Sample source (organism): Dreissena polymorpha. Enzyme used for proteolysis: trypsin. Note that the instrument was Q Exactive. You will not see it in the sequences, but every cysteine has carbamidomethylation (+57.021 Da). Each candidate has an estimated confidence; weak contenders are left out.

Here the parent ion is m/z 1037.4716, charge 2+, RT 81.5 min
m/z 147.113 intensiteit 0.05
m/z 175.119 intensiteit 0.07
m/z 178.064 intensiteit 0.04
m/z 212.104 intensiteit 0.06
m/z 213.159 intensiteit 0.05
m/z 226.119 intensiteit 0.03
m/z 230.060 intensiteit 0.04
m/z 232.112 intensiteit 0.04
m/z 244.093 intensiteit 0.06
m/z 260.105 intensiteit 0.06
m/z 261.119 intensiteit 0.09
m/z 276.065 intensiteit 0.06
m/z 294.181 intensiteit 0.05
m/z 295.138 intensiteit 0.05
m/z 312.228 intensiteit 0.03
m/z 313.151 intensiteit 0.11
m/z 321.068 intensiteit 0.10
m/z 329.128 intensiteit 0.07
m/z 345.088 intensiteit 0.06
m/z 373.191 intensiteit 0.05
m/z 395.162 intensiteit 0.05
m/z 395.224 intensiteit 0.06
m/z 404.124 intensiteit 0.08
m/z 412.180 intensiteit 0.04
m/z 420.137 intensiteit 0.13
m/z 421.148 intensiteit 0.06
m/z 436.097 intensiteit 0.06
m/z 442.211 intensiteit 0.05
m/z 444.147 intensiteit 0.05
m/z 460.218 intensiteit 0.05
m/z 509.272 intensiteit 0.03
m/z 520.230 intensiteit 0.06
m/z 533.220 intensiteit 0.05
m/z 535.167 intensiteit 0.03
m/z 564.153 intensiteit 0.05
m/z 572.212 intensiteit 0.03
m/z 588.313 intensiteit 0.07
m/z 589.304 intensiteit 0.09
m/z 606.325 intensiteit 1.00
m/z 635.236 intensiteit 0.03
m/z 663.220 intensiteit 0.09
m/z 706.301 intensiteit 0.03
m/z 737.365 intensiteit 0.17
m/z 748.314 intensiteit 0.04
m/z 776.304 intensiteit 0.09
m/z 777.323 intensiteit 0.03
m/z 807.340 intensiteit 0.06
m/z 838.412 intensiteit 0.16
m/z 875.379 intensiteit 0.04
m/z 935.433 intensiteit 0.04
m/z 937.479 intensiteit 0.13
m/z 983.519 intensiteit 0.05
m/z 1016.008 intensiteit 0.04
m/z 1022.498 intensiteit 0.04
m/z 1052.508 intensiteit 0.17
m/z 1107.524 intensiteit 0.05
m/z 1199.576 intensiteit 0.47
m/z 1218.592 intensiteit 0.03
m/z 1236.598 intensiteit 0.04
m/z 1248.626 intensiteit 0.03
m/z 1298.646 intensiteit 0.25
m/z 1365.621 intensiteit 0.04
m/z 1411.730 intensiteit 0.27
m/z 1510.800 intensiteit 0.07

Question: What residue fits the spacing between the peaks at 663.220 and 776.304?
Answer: It works out to 113.084, which fits leucine or isoleucine (L/I) (residue mass 113.084).

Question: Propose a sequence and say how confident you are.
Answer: GADCCVLVFDVTMPNTFK
Confidence: firm

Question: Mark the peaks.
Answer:
147.11 → y1
294.18 → y2
395.22 → y3
509.27 → y4
606.33 → y5
737.37 → y6
838.41 → y7
937.48 → y8
1052.51 → y9
1199.58 → y10
1298.65 → y11
1411.73 → y12
1510.80 → y13
244.09 → b3
404.12 → b4
564.15 → b5
663.22 → b6
776.30 → b7
875.38 → b8
588.31 → y5-H2O
589.30 → y5-NH3
748.31 → a7
212.10 → internal PN
213.16 → internal VL
232.11 → internal CV-CO
260.11 → internal CV
276.07 → internal DC
295.14 → internal PNT-H2O
312.23 → internal VLV
313.15 → internal PNT
321.07 → internal CC
373.19 → internal CVL
420.14 → internal CCV
436.10 → internal DCC
460.22 → internal PNTF
533.22 → internal CCVL
535.17 → internal DCCV

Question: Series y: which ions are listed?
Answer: y1, y2, y3, y4, y5, y6, y7, y8, y9, y10, y11, y12 and y13.

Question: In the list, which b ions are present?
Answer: b3, b4, b5, b6, b7 and b8.

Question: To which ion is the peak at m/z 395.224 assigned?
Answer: m/z 395.224 is identified as y3, representing the last 3 residues (TFK), charge 1+.

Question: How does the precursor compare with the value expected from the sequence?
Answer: The mass error is -4.0 ppm, as the calculated m/z is 1037.4758.